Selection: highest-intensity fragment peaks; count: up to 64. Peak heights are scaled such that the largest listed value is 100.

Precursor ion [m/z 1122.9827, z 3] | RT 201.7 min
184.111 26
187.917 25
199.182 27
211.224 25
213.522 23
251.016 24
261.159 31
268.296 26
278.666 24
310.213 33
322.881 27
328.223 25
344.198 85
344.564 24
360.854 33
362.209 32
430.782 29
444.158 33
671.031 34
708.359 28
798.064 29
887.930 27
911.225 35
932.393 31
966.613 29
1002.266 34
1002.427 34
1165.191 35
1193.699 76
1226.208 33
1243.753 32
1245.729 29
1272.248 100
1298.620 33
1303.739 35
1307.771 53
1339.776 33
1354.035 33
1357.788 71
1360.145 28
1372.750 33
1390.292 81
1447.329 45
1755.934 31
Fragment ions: 261.159 (b2) | 344.198 (b3-H2O) | 362.209 (b3) | 1226.208 (y23++) | 1307.771 (y26-CH4SO++) | 1339.776 (y26++) | 1390.292 (y27++)
Best hit: LFTLITAGVGGVIALATIILN(deam)AFTVRLAM(ox)YAR (confidence 40%)
Measured neutral mass: 3365.926 Da

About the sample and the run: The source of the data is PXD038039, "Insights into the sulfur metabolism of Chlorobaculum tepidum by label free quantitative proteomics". Taxonomy: Chlorobaculum tepidum TLS. Sample details: material: whole cell lysate; time: 40 hours post incubation. Proteins were proteolysed with trypsin. The peptide ions were fragmented by HCD.